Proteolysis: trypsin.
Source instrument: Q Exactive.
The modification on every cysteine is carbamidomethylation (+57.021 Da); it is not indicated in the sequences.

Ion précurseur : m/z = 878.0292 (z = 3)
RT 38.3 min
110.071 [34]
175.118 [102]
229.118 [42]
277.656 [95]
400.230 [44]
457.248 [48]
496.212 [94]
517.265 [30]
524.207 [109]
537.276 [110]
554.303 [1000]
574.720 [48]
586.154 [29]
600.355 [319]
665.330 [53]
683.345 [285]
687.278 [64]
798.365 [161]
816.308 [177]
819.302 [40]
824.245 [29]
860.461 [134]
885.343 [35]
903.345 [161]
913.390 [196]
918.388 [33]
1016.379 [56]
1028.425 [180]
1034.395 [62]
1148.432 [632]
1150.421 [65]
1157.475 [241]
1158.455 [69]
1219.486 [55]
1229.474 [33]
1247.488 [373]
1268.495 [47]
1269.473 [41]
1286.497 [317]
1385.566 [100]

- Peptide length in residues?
  The peptide has 23 residues.

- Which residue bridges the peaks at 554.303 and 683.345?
  The interval measures 129.042 and matches glutamate (E), residue mass 129.043.

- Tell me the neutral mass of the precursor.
  By the relation M = (m/z − 1.00728) × 3, M is 2631.066 Da.

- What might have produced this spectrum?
  DDVGHYESMNVVEEDDDEPGPQR
Match probability: 99%

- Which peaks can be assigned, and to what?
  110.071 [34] immonium H
175.118 [102] y1
229.118 [42] internal VE
277.656 [95] y5 2+
400.230 [44] y3
457.248 [48] y4
496.212 [94] a5
517.265 [30] unknown
524.207 [109] b5
537.276 [110] y5-NH3
554.303 [1000] y5
574.720 [48] b10 2+
586.154 [29] unknown
600.355 [319] unknown
665.330 [53] y6-H2O
683.345 [285] y6
687.278 [64] b6
798.365 [161] y7
816.308 [177] b7
819.302 [40] unknown
824.245 [29] unknown
860.461 [134] unknown
885.343 [35] b8-H2O
903.345 [161] b8
913.390 [196] y8
918.388 [33] unknown
1016.379 [56] b9-H2O
1028.425 [180] y9
1034.395 [62] b9
1148.432 [632] b10
1150.421 [65] unknown
1157.475 [241] y10
1158.455 [69] unknown
1219.486 [55] unknown
1229.474 [33] b22 2+
1247.488 [373] b11
1268.495 [47] y11-H2O
1269.473 [41] y11-NH3
1286.497 [317] y11
1385.566 [100] y12

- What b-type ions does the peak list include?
  b5, b6, b7, b8, b9, b10, b11 and b22.

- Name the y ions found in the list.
  y1, y3, y4, y5, y6, y7, y8, y9, y10, y11 and y12.

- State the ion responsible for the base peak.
  m/z 554.303 corresponds to y5, i.e. the last 5 residues (PGPQR), charge 1+.

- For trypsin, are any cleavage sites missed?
  None.